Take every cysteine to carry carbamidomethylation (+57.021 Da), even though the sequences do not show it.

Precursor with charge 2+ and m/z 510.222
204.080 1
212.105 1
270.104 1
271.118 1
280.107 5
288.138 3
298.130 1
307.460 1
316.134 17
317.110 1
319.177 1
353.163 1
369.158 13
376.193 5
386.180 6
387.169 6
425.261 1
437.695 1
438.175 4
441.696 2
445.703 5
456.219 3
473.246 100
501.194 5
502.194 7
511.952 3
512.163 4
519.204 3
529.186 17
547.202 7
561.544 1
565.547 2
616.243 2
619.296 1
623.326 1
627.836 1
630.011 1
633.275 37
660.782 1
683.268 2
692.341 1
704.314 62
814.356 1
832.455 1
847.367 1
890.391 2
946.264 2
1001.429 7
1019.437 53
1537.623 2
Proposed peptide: EWACPGSGR (confidence 99%)
Elemental formula: C42H62N14O14S
Calculated monoisotopic mass: 1018.4291 Da
Backbone bonds with an ion: 6 of 8
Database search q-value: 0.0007
Species: Mus musculus
Fragment annotation: y(3) at 319.18, y(4) at 376.19, y(5) at 473.25, y(6) at 633.28, y(7) at 704.31, y(8) at 890.39, y(8)^2 at 445.70, b(2) at 316.13, b(3) at 387.17, b(4) at 547.20, y(5)-17 at 456.22, y(6)-17 at 616.24, b(3)-18 at 369.16, b(4)-18 at 529.19, b(6)-18 at 683.27, a(2) at 288.14, a(4) at 519.20, p at 1019.44

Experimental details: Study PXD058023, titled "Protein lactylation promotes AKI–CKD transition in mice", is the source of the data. Species of origin: Mus musculus. Sample conditions: material: kidney. Proteolysis was carried out with trypsin. The instrument used was timsTOF Pro. The peak lists were processed by MaxQuant, which moves fragments of known charge to their 1+ m/z.